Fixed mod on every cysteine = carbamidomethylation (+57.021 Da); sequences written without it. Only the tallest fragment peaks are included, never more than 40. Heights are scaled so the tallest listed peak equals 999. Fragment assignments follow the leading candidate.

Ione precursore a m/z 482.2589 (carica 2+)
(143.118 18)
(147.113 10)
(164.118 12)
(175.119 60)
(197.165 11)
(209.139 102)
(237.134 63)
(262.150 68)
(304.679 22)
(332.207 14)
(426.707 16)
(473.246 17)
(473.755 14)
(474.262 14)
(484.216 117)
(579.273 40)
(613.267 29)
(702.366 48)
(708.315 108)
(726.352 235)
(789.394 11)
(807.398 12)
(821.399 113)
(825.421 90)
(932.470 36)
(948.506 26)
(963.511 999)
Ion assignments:
175.119	y1
262.150	y2
579.273	y5
708.315	y6
821.399	y7
702.366	b6
789.394	b7
963.511	parent
Likeliest peptide: K(+14.02)LESTESR (probable)
PTMs: methylation on K1 | Theoretical neutral mass: 962.5033 Da | Mass error: -0.0 ppm | Share of listed intensity explained: 63% | Cleavages seen: 5 of 7 | Protein's organism: Homo sapiens | Observed mass: 962.503 Da | Stretches of unproven order: S4-E6

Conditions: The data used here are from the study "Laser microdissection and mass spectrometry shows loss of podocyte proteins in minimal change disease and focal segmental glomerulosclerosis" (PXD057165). Sampled organism(s): Homo sapiens. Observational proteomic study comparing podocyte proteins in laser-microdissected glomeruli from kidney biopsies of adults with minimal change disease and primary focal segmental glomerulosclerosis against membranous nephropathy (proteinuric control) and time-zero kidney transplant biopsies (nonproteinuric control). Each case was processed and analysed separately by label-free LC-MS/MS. Experimental condition: material: kidney glomeruli (laser-microdissected, FFPE biopsy); clinical group: membranous nephropathy. Protease: trypsin. The data come from Q Exactive.